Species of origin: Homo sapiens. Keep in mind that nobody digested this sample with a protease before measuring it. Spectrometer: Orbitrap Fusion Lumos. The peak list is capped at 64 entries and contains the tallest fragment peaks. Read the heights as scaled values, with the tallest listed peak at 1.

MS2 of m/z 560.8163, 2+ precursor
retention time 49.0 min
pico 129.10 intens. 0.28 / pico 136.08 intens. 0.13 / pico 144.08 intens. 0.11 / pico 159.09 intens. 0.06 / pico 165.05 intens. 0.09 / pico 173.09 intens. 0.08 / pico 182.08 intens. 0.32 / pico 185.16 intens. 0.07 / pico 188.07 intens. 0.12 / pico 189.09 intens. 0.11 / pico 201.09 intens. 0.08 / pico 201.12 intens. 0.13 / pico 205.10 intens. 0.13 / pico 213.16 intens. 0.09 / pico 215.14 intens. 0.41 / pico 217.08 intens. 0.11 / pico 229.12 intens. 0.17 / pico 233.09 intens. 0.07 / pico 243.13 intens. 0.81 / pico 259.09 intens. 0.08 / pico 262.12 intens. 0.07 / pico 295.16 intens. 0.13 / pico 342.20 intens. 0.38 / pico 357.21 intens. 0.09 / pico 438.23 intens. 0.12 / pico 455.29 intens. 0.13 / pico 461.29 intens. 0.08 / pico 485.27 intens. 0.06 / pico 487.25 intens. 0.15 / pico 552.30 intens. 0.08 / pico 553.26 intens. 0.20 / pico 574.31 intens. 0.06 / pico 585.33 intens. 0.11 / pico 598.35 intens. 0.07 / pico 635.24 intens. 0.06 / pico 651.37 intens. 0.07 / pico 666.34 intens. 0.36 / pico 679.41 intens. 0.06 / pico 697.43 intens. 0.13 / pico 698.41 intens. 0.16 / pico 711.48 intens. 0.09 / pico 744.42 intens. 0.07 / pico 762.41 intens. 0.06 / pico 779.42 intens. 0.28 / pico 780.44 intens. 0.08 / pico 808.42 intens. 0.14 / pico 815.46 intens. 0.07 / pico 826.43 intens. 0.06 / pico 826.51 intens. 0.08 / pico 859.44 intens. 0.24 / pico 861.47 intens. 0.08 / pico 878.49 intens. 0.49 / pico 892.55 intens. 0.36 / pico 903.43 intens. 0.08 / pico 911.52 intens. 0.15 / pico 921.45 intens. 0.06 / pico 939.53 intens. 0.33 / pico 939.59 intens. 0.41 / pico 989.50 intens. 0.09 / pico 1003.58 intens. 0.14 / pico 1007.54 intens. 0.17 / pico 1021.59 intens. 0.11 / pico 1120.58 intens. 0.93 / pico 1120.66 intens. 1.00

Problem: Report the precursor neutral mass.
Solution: Evaluating 2 × (m/z − 1.00728) gives 1119.618 Da.

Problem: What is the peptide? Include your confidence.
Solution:
- IEVLIDKQY, high

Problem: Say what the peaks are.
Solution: y1 (182.08) | y3 (438.23) | y4 (553.26) | y5 (666.34) | y6 (779.42) | y7 (878.49) | y8 (1007.54) | b2 (243.13) | b3 (342.20) | b4 (455.29) | y6-NH3 (762.41) | y7-NH3 (861.47) | a2 (215.14) | precursor-NH3^2 (552.30) | internal IDK (357.21) | internal IDKQ (485.27) | Y immonium (136.08)
Probable co-eluting peptide: VEIKDIKLY (2+), giving b2 (229.12) | y2 (295.16) | b5 (585.33) | y5 (651.37) | b6 (698.41) | b7 (826.51) | y7 (892.55) | b8 (939.59) | y8 (1021.59)